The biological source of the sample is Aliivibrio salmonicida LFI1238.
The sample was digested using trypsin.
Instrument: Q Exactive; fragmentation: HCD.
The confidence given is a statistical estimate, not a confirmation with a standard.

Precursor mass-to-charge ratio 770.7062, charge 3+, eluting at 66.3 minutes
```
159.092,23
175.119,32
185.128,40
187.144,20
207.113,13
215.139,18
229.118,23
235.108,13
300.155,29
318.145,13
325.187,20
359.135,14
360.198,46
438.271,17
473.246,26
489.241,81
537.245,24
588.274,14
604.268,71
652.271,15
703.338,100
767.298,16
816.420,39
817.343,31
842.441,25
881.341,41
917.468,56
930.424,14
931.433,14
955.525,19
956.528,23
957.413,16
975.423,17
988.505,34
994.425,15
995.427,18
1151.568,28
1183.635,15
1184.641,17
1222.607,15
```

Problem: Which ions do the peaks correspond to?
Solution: 175.119 is y1, 360.198 is y3, 489.241 is y4, 604.268 is y5, 703.338 is y6, 816.420 is y7, 917.468 is y8, 988.505 is y9, 1151.568 is y10, 1222.607 is y11, 185.128 is b2, 300.155 is b3, 975.423 is b9, 957.413 is b9-H2O, 187.144 is internal-TL-CO, 207.113 is internal-AY-CO, 215.139 is internal-TL, 229.118 is internal-ID, 235.108 is internal-AY, 359.135 is internal-DWG, 159.092 is immonium W

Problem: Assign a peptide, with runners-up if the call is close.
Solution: AIDWGMAETLAYATLVDEGQR (prob. 99%)